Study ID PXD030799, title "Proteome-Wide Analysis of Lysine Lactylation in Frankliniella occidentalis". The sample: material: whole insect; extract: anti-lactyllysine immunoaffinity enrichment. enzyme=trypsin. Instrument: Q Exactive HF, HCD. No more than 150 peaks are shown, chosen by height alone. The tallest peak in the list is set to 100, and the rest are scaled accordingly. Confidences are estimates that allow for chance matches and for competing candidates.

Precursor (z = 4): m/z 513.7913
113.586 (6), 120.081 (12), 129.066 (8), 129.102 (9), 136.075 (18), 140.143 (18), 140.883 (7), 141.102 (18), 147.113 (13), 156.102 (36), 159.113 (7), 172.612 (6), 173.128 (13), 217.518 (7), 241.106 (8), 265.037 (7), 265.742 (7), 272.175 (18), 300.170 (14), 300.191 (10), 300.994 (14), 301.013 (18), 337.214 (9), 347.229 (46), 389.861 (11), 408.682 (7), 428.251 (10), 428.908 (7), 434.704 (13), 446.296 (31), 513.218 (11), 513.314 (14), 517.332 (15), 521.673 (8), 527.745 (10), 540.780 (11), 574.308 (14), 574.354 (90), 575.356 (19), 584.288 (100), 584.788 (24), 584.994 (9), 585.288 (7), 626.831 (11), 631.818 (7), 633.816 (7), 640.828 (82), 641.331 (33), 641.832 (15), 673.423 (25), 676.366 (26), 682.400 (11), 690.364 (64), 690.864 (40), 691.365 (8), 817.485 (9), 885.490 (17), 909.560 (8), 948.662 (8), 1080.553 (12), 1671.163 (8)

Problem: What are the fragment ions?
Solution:
147.11  y1 +K
347.23  y2 +K[Lactyl]
446.30  y3 +V
517.33  y4 +A
574.35  y5 +G
673.42  y6 +V
337.21  y6++
584.99  y15+++
300.17  b2 +LW
584.29  b9++
389.86  b9+++
640.83  b10++ +L
690.36  b11++ +V
129.10  y1-H2O
631.82  b10-H2O++
272.18  a2
129.07  internal GA
300.19  internal VK[Lactyl]
428.25  internal GAVK[Lactyl]
120.08  imm F
575.36  y5 M+1
584.79  b9++ M+1
585.29  b9++ M+2
641.33  b10++ M+1
641.83  b10++ M+2
690.86  b11++ M+1
691.37  b11++ M+2

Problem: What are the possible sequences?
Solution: LWNTFHRPDLVVGAVK[Lactyl]K, probability 90%

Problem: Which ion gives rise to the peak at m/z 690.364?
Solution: The peak at m/z 690.364 is the ion b11++, which here means the first 11 residues (LWNTFHRPDLV), charge 2+.

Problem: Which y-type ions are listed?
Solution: y1, y2, y3, y4, y5, y6 and y15.